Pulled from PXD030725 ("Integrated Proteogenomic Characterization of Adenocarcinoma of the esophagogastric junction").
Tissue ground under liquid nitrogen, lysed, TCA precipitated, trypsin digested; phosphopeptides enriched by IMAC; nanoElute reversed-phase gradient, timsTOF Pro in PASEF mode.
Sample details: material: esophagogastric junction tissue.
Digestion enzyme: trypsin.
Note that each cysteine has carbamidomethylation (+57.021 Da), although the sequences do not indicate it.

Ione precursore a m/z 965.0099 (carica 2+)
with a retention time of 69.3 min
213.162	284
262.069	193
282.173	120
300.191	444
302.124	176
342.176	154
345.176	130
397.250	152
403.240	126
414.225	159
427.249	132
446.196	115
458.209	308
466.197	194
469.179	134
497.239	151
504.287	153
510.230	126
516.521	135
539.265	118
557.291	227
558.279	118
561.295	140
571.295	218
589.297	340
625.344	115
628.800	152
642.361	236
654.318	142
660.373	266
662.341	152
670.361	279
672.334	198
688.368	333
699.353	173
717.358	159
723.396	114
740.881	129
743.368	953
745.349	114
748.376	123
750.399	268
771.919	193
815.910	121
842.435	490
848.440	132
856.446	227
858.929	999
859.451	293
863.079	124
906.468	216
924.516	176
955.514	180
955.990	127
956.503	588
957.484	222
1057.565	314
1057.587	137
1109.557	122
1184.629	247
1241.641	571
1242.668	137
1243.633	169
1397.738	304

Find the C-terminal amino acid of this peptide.
Lysine (K)

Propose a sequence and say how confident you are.
#1 VLSMTGVGQTLVWCLHK: 99%

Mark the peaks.
b2	213.162
b3	300.191
int GVGQ	342.176
y3	397.250
y4	557.291
b6-H2O	571.295
b6	589.297
a7	660.373
y11-NH3^2	662.341
b7-H2O	670.361
b7	688.368
y13-H2O^2	740.881
y5	743.368
y6	842.435
y15^2	858.929
y16-H2O^2	906.468
y7	955.514
precursor-H2O^2	955.990
precursor-NH3^2	956.503
b10-NH3	957.484
y9	1184.629
y10	1241.641
y12	1397.738

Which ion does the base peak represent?
The peak at m/z 858.929 is assigned to y15^2, which represents the last 15 residues (SMTGVGQTLVWCLHK), charge 2+.

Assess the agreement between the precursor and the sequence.
Calculated m/z: 965.0079; error: +2.1 ppm.

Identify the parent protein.
GTP cyclohydrolase 1 feedback regulatory protein (GCHFR, P30047), residues 67 to 83.